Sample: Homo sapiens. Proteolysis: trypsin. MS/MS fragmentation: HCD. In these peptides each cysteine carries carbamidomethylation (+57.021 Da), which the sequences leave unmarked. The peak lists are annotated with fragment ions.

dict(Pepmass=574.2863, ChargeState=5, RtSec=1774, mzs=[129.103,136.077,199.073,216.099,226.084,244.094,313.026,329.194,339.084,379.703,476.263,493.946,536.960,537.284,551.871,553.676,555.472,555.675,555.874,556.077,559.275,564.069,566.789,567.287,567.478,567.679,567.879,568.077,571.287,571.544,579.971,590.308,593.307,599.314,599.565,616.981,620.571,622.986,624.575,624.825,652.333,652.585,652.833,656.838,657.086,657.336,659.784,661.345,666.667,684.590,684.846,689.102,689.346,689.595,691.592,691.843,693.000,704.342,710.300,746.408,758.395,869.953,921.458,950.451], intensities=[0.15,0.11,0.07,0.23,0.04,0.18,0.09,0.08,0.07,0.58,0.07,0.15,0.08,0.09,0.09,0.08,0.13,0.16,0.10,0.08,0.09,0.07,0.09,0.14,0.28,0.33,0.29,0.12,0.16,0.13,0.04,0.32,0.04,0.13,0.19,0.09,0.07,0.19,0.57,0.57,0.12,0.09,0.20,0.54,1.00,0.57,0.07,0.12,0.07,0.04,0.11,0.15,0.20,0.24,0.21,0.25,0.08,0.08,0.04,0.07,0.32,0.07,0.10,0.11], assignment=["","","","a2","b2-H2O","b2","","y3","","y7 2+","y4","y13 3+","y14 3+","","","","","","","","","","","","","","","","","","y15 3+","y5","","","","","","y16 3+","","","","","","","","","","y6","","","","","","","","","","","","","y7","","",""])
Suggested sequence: NEETLREEEEEKKQLSHPANFGPR
Match probability: 0.90
Mods: none
Calculated monoisotopic mass: 2866.3846 Da
Precursor mass error: +3.7 ppm
Explained intensity: 21%
From protein: Small ribosomal subunit protein mS25 (MRPS25, P82663)
Location: 109-132
Protein's organism: Homo sapiens
Precursor neutral mass: 2866.395 Da